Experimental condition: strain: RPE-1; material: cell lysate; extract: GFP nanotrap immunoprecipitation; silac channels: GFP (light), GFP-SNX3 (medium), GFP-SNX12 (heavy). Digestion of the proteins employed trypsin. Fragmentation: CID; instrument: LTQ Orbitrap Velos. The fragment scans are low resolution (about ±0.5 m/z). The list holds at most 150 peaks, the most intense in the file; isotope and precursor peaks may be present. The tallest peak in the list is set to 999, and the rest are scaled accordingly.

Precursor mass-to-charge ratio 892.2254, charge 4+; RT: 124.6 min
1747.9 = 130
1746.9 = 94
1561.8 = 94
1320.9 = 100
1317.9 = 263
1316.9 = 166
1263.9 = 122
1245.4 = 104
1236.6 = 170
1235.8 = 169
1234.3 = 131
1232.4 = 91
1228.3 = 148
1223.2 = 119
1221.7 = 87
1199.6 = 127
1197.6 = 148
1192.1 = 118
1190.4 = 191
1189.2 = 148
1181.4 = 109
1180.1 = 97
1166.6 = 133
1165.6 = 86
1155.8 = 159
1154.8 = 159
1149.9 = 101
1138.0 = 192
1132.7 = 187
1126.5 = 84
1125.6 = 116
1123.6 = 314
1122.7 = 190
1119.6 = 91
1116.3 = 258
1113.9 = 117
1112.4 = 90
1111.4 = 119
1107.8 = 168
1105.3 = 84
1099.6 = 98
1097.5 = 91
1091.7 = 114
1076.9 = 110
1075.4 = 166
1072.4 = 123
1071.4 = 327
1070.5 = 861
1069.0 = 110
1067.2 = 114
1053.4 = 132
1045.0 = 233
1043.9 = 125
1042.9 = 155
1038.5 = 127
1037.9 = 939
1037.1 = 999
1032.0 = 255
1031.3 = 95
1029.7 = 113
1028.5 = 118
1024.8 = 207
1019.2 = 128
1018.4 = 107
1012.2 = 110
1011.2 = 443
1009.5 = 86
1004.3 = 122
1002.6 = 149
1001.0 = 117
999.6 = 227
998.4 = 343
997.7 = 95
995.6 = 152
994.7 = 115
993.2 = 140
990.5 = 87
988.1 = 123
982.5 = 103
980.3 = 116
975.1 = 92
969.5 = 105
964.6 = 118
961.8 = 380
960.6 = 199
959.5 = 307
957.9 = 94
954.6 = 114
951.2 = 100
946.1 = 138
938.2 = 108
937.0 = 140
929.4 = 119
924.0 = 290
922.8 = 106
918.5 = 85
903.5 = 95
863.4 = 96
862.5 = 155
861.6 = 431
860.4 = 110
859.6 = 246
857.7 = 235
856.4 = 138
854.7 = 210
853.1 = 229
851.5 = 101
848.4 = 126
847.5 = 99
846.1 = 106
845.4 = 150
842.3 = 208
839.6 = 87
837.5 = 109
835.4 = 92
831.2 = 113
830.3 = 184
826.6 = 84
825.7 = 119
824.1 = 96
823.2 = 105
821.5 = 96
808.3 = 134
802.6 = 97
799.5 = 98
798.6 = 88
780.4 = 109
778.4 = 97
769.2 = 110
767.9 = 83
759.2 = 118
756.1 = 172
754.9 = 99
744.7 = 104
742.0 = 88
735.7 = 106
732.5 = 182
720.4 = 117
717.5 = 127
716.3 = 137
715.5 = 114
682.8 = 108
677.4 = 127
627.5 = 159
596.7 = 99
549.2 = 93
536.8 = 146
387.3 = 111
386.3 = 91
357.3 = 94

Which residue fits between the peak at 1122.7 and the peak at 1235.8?
That is a gap of 113.1, so it matches leucine or isoleucine (L/I) (residue mass 113.1).

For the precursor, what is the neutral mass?
3564.872 Da, which is the difference m/z − 1.00728 multiplied by 4.

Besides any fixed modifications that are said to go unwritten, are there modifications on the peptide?
Reportable modification: yes; a heavy SILAC label on K16 and a heavy SILAC label on K30.

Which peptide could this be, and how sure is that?
DNQVVQLHPSTVLDHK[Label:13C(6)15N(2)]PEWVLYNEFVLTTK[Label:13C(6)15N(2)]
How sure: secure, 98%

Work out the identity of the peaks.
y3 (357.3); y6 or b13^2 (716.3); y7 (845.4); y8 (959.5); y8 M+1 (960.6); y24^3 (961.8); y27^3 or b27^3 (1070.5); y9 (1122.7); y10 (1235.8); y22^2 (1316.9); y14 (1746.9)

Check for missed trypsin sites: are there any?
None were missed.

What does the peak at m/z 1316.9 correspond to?
It is y22^2 at m/z 1316.9: the last 22 residues (PSTVLDHKPEWVLYNEFVLTTK), charge 2+.